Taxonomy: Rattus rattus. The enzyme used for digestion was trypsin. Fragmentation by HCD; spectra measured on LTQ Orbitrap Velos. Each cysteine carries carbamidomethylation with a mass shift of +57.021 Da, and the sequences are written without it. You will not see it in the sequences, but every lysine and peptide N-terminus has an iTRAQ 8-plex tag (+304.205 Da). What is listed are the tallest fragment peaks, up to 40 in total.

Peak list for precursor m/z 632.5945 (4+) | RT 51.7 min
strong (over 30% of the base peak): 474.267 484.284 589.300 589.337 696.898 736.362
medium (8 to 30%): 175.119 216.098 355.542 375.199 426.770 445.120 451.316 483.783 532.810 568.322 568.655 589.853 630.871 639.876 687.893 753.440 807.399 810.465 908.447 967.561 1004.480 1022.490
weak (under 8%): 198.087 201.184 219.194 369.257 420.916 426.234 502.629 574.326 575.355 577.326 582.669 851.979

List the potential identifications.
KDDPLTNLNTAFDVAER
Estimated confidence: confident, 99%

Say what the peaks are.
175.119 is y1; 198.087 is internal TN-18; 216.098 is internal TN; 369.257 is b1(2+); 375.199 is y3; 426.234 is internal PLTN; 426.770 is b2(2+); 474.267 is y4; 484.284 is b3(2+); 532.810 is b4(2+); 589.300 is y5; 630.871 is b6-18(2+); 639.876 is b6(2+); 687.893 is b7-18(2+); 696.898 is b7(2+); 736.362 is y6; 753.440 is b8(2+); 807.399 is y7; 810.465 is b9(2+); 851.979 is b10-18(2+); 908.447 is y8; 967.561 is b3; 1004.480 is y9-18; 1022.490 is y9